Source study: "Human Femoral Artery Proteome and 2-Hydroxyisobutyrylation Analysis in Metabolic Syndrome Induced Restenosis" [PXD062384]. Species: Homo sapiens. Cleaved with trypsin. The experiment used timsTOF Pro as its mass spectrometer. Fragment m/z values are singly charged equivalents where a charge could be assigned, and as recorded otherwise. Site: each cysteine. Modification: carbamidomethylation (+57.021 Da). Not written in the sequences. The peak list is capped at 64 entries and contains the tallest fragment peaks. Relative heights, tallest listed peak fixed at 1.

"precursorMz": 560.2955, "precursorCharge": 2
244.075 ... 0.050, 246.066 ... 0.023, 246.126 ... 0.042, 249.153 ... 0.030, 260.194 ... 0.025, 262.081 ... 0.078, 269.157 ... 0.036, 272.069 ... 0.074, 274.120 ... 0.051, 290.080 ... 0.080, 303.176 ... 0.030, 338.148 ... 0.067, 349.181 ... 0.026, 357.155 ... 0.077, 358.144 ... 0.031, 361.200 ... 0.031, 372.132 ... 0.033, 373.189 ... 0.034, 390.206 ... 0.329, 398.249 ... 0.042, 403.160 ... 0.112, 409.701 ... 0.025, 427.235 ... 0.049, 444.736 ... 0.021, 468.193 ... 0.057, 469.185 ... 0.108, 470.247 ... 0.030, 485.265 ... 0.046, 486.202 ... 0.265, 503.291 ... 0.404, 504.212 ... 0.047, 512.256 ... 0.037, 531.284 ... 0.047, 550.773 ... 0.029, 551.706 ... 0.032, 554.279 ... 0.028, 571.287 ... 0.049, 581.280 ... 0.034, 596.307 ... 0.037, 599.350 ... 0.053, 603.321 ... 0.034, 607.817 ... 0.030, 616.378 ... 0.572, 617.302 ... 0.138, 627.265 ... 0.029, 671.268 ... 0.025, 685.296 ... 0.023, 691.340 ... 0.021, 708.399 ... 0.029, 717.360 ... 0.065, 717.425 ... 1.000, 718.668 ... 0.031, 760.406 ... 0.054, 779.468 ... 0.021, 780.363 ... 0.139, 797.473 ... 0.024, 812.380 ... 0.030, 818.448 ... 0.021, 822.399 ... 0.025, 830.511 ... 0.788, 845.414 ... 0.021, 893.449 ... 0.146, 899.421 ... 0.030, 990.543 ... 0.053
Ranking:
1) ECLTLLSQR | secure, 99%
Mods: only the fixed ones
Error: +0.9 ppm
Intensity explained: 69%
Protein: Metaxin-1 (MTX1, Q13505)
Residues: 325-333
Species: Homo sapiens
Precursor neutral mass: 1118.576 Da
Residues whose order the peaks leave open: Q8-R9
Fragment annotation:
  246.126 CL-CO internal
  262.081 a2
  272.069 b2-H2O
  274.120 CL internal
  290.080 b2
  303.176 y2
  373.189 y3-NH3
  390.206 y3
  403.160 b3
  486.202 b4-H2O
  503.291 y4
  504.212 b4
  599.350 y5-NH3
  616.378 y5
  617.302 b5
  717.425 y6
  830.511 y7
  990.543 y8